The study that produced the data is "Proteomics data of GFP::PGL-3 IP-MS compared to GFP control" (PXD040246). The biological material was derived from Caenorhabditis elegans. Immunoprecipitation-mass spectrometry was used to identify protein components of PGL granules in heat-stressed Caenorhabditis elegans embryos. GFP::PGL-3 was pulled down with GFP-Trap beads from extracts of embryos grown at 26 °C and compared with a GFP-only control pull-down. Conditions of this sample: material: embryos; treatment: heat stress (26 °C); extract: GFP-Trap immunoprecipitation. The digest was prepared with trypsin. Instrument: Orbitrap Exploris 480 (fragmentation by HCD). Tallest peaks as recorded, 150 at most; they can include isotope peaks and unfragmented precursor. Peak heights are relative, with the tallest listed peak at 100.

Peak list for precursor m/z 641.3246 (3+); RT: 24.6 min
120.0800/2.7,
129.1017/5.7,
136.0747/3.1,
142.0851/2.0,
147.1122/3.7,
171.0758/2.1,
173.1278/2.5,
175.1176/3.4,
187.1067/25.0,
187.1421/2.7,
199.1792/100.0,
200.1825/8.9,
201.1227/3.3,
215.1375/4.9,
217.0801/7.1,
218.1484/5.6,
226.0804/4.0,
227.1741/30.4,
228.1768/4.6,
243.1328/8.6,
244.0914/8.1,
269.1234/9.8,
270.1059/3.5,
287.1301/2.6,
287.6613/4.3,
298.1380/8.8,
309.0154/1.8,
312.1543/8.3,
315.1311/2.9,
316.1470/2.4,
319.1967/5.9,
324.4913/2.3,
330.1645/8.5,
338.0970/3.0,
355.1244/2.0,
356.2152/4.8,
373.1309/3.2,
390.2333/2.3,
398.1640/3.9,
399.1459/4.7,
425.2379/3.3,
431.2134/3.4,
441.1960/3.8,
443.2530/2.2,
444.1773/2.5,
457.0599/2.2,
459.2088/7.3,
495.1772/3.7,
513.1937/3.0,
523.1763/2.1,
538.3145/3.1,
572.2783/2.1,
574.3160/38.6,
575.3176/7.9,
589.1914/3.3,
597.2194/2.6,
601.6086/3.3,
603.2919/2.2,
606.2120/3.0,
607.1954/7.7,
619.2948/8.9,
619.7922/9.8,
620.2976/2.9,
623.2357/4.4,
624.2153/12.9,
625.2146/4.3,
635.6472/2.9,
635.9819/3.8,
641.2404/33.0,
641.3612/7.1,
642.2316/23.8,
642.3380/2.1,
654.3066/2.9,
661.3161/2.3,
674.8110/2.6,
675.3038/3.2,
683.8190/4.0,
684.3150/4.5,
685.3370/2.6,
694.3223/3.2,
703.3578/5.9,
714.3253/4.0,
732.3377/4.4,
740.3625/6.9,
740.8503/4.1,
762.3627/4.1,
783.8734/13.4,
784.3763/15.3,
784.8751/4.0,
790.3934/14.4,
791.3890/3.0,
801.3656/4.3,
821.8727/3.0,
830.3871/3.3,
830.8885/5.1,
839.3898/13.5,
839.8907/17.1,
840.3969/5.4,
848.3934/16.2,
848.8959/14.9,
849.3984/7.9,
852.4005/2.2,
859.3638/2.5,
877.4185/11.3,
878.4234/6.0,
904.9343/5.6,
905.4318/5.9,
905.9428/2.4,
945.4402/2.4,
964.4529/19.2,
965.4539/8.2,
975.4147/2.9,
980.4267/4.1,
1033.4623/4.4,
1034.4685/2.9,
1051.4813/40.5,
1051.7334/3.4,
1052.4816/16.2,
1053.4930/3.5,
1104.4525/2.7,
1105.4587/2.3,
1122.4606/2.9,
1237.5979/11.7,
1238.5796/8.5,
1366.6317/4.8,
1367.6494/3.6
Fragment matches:
129.1017 → y1-H2O
147.1122 → y1
187.1067 → y4-NH3++
199.1792 → a2
200.1825 → a2 M+1
201.1227 → y2-NH3
215.1375 → internal IE-CO
217.0801 → internal ES
218.1484 → y2
227.1741 → b2
228.1768 → b2 M+1
243.1328 → internal IE
287.6613 → y6++
298.1380 → internal EK(+58.01)-H2O
312.1543 → internal IES-H2O
316.1470 → internal EK(+58.01)
319.1967 → y3
330.1645 → internal IES
356.2152 → b3
390.2333 → y4
425.2379 → b4-H2O
443.2530 → b4
459.2088 → internal ESLE
538.3145 → b5-H2O
574.3160 → y6
575.3176 → y6 M+1
619.2948 → y12++
619.7922 → y12++ M+1
620.2976 → y12++ M+2
635.6472 → parent-NH3+++
635.9819 → parent-NH3+++ M+1
674.8110 → y13-H2O++
675.3038 → y13-NH3++
683.8190 → y13++
684.3150 → y13++ M+1
703.3578 → y7
740.3625 → y14++
783.8734 → y15++
784.3763 → y15++ M+1
784.8751 → y15++ M+2
790.3934 → y8
839.3898 → y16-H2O++
839.8907 → y16-NH3++
840.3969 → y16-NH3++ M+1
848.3934 → y16++
848.8959 → y16++ M+1
849.3984 → y16++ M+2
877.4185 → y9
878.4234 → y9 M+1
904.9343 → y17++
905.4318 → y17++ M+1
964.4529 → y10
965.4539 → y10 M+1
1033.4623 → y11-H2O
1034.4685 → y11-H2O M+1
1051.4813 → y11
1052.4816 → y11 M+1
1053.4930 → y11 M+2
1237.5979 → y12
1366.6317 → y13
Sequence: IIESLEK(+58.01)SSSSEPSATAK [leaning]
Observed mass: 1920.952 Da